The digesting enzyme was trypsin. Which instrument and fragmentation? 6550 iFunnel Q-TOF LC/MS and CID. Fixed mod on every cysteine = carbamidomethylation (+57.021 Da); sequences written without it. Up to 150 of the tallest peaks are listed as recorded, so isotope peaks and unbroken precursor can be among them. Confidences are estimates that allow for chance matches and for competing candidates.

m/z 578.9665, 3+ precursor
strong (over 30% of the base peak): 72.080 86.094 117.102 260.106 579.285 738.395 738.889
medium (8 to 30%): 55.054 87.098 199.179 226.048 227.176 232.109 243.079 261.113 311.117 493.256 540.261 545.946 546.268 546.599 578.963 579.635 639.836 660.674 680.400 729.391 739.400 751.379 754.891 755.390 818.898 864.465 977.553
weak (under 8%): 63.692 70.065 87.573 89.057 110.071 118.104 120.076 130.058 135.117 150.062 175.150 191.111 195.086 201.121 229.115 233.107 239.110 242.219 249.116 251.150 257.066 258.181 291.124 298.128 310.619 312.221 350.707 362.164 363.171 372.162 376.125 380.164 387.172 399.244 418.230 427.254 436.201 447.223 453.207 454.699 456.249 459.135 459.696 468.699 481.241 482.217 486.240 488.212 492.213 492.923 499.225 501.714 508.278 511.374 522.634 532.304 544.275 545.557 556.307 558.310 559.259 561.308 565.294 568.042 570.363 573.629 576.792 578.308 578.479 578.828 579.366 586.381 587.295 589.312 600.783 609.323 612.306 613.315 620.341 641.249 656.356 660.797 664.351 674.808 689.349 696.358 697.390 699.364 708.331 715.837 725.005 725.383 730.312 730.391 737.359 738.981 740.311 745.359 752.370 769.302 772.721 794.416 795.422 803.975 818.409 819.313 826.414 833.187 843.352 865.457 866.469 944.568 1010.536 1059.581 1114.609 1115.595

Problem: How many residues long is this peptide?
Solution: Residues: 14.

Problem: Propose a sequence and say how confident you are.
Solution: VCPYTHLLSVFWGR
Assignment confidence: very strong, 99%

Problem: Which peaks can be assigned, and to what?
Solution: 70.07 imm. P; 72.08 imm. V; 86.09 imm. L/I; 87.10 imm. L/I+i; 110.07 imm. H; 199.18 LL-CO internal; 201.12 LS internal; 227.18 LL internal; 232.11 a2; 239.11 TH internal; 251.15 HL internal; 260.11 b2; 436.20 b7^2; 499.23 PYTH internal; 565.29 y4; 576.79 b10-H2O^2; 578.96 prec^3; 664.35 y5; 729.39 y12-H2O^2; 738.40 y12^2; 740.31 b6-H2O; 751.38 y6; 752.37 b12^2; 818.41 y13^2; 864.47 y7; 977.55 y8; 1114.61 y9

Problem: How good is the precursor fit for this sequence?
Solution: Calculated m/z 578.9643 implies an error of +3.7 ppm.